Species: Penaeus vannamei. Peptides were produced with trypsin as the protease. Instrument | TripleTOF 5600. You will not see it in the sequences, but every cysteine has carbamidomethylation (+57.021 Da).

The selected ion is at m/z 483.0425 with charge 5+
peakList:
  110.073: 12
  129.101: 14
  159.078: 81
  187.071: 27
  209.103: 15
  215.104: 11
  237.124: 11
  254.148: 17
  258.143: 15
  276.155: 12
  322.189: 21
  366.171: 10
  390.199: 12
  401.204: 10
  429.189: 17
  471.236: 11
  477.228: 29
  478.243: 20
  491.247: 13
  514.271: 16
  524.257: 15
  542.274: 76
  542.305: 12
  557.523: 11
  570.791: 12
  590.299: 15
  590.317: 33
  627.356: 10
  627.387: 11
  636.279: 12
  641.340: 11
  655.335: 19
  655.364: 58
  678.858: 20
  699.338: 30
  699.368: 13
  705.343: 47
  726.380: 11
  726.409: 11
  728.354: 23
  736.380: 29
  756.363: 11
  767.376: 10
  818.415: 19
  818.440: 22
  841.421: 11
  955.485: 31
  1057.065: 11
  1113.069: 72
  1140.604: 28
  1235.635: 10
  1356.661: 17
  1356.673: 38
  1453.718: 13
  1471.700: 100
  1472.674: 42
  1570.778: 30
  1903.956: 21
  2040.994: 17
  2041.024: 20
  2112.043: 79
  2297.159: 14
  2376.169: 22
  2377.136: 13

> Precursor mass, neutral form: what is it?
2410.176 Da, which is the difference m/z − 1.00728 multiplied by 5.

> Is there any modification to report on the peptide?
No reportable modification.

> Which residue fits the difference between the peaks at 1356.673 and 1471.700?
The match is aspartate (D): gap 115.027, residue mass 115.027.

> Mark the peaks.
276.16 y2, 390.20 y3, 477.23 y4, 590.32 y5, 705.34 y6, 818.42 y7, 955.49 y8, 478.24 y8++, 1140.60 y10, 1356.67 y12, 1471.70 y13, 491.25 y13+++, 1570.78 y14, 524.26 y14+++, 1903.96 y17, 2040.99 y18, 2112.04 y19, 1113.07 y20++, 187.07 b2, 841.42 b8, 129.10 y1-H2O, 258.14 y2-H2O, 401.20 y7-NH3++, 1453.72 y13-H2O, 159.08 a2, 209.10 internal-AH, 215.10 internal-VD, 322.19 internal-IAH, 429.19 internal-AHGY, 471.24 internal-HGYI, 110.07 Imm-H

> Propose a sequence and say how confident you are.
1) DAIAHGYIVDSEGKHIDISNEK [0.99]

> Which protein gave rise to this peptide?
Hemocyanin (A0A1Y0DT76), residues 312 to 333; number of other genes with the same peptide: 4.

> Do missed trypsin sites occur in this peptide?
Total missed: 1 (after K14).

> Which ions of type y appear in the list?
y2, y3, y4, y5, y6, y7, y8, y10, y12, y13, y14, y17, y18, y19 and y20.

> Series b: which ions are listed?
b2 and b8.